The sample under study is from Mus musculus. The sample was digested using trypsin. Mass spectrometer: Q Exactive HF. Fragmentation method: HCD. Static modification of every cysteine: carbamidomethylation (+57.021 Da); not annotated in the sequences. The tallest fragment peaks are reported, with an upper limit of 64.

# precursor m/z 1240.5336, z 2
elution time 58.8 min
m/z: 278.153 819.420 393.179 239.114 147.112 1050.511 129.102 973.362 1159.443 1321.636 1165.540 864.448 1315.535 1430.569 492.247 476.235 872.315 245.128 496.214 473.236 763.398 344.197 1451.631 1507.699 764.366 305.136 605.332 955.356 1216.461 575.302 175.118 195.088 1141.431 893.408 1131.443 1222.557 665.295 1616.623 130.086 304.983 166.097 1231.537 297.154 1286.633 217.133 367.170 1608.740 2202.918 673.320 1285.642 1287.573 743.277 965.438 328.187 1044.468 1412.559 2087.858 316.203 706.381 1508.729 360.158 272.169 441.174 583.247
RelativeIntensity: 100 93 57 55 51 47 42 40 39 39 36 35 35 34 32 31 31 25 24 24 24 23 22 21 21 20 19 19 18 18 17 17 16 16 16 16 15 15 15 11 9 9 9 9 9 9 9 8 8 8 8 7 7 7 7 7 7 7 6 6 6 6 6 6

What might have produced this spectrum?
{"HTQESCETWGVN[Deamidated]GETGTLVDMK": "99%"}

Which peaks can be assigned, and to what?
278.15 is y2, 393.18 is y3, 239.11 is b2, 147.11 is y1, 1050.51 is y10, 129.10 is y1-18, 973.36 is b8, 1159.44 is b9, 1321.64 is y13, 1165.54 is y11, 864.45 is y8, 1315.54 is b11, 1430.57 is b12, 492.25 is y4, 872.32 is b7, 496.21 is b4, 763.40 is y7, 1507.70 is y14, 605.33 is y5, 955.36 is b8-18, 1216.46 is b10, 1141.43 is b9-18, 1131.44 is a9, 1616.62 is b14, 130.09 is y1-17, 1231.54 is precursor-18^2, 367.17 is b3, 1608.74 is y15, 2202.92 is b20, 743.28 is b6, 328.19 is internal LVD, 1412.56 is b12-18, 706.38 is y6, 583.25 is b5

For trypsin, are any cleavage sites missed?
No, none.

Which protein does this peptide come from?
T-complex protein 1 subunit gamma (Cct3, P80318), residues 470 to 491.